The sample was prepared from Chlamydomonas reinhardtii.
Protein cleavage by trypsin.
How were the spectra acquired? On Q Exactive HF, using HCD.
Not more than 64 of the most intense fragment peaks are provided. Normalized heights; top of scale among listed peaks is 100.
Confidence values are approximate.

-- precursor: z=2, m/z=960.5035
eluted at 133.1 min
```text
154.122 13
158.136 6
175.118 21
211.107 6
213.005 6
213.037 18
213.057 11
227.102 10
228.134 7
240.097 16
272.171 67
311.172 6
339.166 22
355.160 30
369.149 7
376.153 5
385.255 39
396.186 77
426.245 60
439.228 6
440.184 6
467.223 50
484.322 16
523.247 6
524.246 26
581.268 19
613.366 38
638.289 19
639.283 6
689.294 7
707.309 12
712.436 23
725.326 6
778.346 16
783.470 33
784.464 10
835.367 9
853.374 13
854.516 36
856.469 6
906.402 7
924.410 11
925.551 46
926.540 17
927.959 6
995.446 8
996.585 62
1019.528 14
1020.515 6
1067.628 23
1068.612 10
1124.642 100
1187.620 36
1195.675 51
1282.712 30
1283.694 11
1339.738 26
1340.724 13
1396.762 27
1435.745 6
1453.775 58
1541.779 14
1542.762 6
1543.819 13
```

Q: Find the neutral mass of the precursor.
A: 1918.992 Da, found by subtracting 1.00728 from the m/z and multiplying the difference by 2.

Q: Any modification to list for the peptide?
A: Yes, record cyclisation to pyroglutamate on the N-terminus.

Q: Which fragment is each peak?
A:
ion	m/z
y1+	175.118
y2+	272.171
y3+	385.255
y4+	484.322
y5+	613.366
y6+	712.436
y7+	783.470
y8+	854.516
y9+	925.551
y10+	996.585
y11+	1067.628
y12+	1124.642
y13+	1195.675
y14+	1282.712
y15+	1339.738
y16+	1396.762
y17+	1453.775
b2+	240.097
b3+	339.166
b4+	396.186
b5+	467.223
b6+	524.246
b7+	581.268
b8+	638.289
b9+	725.326
b11+	853.374
b12+	924.410
b13+	995.446
y17-H2O+	1435.745
b9-H2O+	707.309
b10-H2O+	778.346
b11-H2O+	835.367
b12-H2O+	906.402
a3+	311.172
a5+	439.228
int QV	228.134

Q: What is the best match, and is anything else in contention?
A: [Gln->pyro-Glu]-QQVGAGGGSAGAAAAAVEVLPR - 0.99